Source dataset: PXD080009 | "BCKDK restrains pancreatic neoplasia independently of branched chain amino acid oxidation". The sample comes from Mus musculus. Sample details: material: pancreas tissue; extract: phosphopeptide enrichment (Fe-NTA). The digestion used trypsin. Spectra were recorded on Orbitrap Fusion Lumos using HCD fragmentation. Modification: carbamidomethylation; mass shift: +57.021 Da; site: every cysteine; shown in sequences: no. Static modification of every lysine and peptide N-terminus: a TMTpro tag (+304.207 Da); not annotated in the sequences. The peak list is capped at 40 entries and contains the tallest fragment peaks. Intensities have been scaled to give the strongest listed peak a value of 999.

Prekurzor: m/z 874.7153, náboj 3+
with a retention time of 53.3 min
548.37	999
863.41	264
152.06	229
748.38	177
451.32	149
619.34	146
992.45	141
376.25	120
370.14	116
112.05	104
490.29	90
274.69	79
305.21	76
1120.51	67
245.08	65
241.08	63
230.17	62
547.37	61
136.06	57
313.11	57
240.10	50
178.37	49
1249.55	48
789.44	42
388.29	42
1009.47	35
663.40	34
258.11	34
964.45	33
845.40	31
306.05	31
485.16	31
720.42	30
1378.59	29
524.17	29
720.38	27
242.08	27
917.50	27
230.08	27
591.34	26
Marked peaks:
m/z 230.08: internal GGD
m/z 240.10: internal EQ-H2O
m/z 245.08: internal ED
m/z 258.11: internal EQ
m/z 274.69: y2++
m/z 305.21: whole tag
m/z 376.25: b1
m/z 451.32: y1
m/z 490.29: b2
m/z 548.37: y2
m/z 591.34: a3
m/z 619.34: b3
m/z 663.40: y3
m/z 720.38: a4
m/z 720.42: y4
m/z 748.38: b4
m/z 789.44: y5-H3PO4
m/z 845.40: b5-H2O
m/z 863.41: b5
m/z 917.50: y7-H3PO4
m/z 964.45: a6
m/z 992.45: b6
m/z 1120.51: b7
m/z 1249.55: b8
m/z 1378.59: b9
Plausible peptides:
#1 ANEEDEQEEGGDGAS[+79.9663]GDPK (high, 99%)
Mods: phosphorylation on S15; Molecular formula: C90[13C]14H163N24[15N]4O48P; Calculated monoisotopic mass: 2621.1263 Da; Precursor mass error: -0.9 ppm; Backbone bonds with an ion: 13 of 18; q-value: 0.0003; Source protein: 28 kDa heat- and acid-stable phosphoprotein (Pdap1, Q3UHX2); Protein's organism: Mus musculus; Neutral mass: 2621.124 Da; Order taken from the database: G10-S15